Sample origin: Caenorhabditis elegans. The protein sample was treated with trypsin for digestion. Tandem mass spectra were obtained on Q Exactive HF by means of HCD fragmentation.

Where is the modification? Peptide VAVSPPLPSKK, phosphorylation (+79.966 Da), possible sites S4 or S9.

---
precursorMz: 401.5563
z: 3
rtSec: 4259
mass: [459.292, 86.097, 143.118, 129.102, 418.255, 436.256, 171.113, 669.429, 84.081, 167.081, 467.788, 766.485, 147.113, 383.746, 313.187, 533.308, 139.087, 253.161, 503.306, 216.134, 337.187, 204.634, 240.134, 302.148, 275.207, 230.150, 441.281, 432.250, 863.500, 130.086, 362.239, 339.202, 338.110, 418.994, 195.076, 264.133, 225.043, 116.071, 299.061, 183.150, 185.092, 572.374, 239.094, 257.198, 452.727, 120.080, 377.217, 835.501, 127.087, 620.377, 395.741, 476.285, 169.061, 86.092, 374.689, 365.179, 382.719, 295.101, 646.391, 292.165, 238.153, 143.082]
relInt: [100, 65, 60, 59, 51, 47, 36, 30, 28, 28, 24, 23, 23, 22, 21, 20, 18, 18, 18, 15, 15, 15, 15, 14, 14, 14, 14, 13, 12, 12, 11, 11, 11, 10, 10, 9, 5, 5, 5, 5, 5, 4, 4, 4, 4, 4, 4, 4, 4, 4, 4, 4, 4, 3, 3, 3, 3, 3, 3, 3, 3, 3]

With the modification on S4 there is a fit to y4 at 459.292, y6 at 669.429 and y7 at 766.485; with it on S9 there is not. So it is S4: VAVS(ph)PPLPSKK.

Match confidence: very high, 99%
Matched peaks: y1 (147.113), y2 (275.207), y3 (362.239), y4 (459.292), y4^2 (230.150), y5 (572.374), y6 (669.429), y7 (766.485), y7^2 (383.746), b2 (171.113), y1-H2O (129.102), y1-NH3 (130.086), y2-H2O (257.198), y4-H2O (441.281), y8-H3PO4 (835.501), y8-H3PO4^2 (418.255), y9-H3PO4^2 (467.788), y10-H3PO4^2 (503.306), b4-H3PO4 (339.202), b5-H3PO4 (436.256), b6-H3PO4 (533.308), b7-H3PO4 (646.391), a2 (143.118), internal-PS-H2O (167.081), internal-PS (185.092), internal-SK (216.134), internal-PSK (313.187), internal-AVS(ph) (338.110), internal-PPLPSK (620.377), K-NH3 immonium (84.081), L/I immonium (86.097)